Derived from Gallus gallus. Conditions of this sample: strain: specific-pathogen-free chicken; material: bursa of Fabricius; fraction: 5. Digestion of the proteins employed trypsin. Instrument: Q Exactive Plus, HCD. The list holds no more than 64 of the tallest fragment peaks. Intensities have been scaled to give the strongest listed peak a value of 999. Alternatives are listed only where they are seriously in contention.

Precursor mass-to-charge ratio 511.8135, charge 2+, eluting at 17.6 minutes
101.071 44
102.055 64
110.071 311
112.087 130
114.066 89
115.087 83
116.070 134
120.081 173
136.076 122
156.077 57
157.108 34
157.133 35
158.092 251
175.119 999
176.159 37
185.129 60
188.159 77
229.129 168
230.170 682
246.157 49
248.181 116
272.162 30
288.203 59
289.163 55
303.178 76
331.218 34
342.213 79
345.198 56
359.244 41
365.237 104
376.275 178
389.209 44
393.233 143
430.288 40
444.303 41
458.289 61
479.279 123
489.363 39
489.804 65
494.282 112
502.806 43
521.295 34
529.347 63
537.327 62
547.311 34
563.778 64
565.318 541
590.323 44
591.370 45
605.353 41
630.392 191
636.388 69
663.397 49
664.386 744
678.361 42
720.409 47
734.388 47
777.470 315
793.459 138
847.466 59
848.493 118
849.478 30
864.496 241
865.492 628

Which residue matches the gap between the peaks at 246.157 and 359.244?
The residue matching the gap of 113.087 is leucine or isoleucine (L/I), residue mass 113.084.

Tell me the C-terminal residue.
Arginine, R.

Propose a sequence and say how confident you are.
[TMT6plex]-YTAVLAR
Conf.: very high, 99%

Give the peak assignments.
y(1) = 175.119, y(2) = 246.157, y(3) = 359.244, y(5) = 529.347, y(6) = 630.392, b(1) = 393.233, b(2) = 494.282, b(3) = 565.318, b(4) = 664.386, b(5) = 777.470, y(1)-H2O = 157.108, y(1)-NH3 = 158.092, y(2)-NH3 = 229.129, y(3)-NH3 = 342.213, b(3)-H2O = 547.311, a(1) = 365.237, a(3) = 537.327, a(4) = 636.388, prec-H2O^2+ = 502.806, internal LA-CO = 157.133, internal LA = 185.129, internal TAV = 272.162, imm. R-NH3 = 112.087, imm. Y = 136.076, intact tag = 230.170